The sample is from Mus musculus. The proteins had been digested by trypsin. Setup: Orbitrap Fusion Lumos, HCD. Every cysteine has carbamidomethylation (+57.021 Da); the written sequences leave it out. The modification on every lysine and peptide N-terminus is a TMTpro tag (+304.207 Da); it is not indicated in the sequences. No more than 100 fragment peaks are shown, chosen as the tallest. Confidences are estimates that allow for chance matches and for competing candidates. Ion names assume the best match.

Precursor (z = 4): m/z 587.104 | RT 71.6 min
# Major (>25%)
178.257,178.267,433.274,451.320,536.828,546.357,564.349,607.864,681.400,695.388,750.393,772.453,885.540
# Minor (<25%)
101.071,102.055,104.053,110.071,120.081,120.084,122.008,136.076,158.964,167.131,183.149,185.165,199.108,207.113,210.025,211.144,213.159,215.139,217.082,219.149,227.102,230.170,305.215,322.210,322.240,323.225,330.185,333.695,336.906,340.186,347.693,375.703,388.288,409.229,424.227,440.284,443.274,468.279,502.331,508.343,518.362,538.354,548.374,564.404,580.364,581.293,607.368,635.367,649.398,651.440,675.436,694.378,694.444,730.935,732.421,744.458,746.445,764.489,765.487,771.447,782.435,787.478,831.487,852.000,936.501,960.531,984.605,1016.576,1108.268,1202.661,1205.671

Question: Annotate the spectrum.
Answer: 451.320 -> y1 +K | 580.364 -> y2 +E | 695.388 -> y3 +D | 564.349 -> y4++ +K | 607.864 -> y5++ +S | 681.400 -> y6++ +F | 730.935 -> y7++ +V | 787.478 -> y8++ +I | 852.000 -> y9++ +E | 433.274 -> b1 +Q | 546.357 -> b2 +L | 772.453 -> b4 +PE | 885.540 -> b5 +I | 984.605 -> b6 +V | 518.362 -> a2 | 744.458 -> a4 | 183.149 -> internal LP-CO | 185.165 -> internal IV-CO | 199.108 -> internal PE-CO | 211.144 -> internal LP | 213.159 -> internal IV | 227.102 -> internal PE | 340.186 -> internal LPE | 635.367 -> internal SKD | 782.435 -> internal FSKD | 101.071 -> Imm-Q | 102.055 -> Imm-E | 120.081 -> Imm-F | 305.215 -> cleaved tag

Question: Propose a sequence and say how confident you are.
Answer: QLPEIVFSKDEK
Estimated confidence: 99%

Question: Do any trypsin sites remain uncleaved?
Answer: Yes, 1; the enzyme did not cut after K9.

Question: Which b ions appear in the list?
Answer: b1, b2, b4, b5 and b6.

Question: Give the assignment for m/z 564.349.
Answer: Identity of m/z 564.349: y4++ - the last 4 residues (KDEK), charge 2+.

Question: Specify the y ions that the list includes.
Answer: y1, y2, y3, y4, y5, y6, y7, y8 and y9.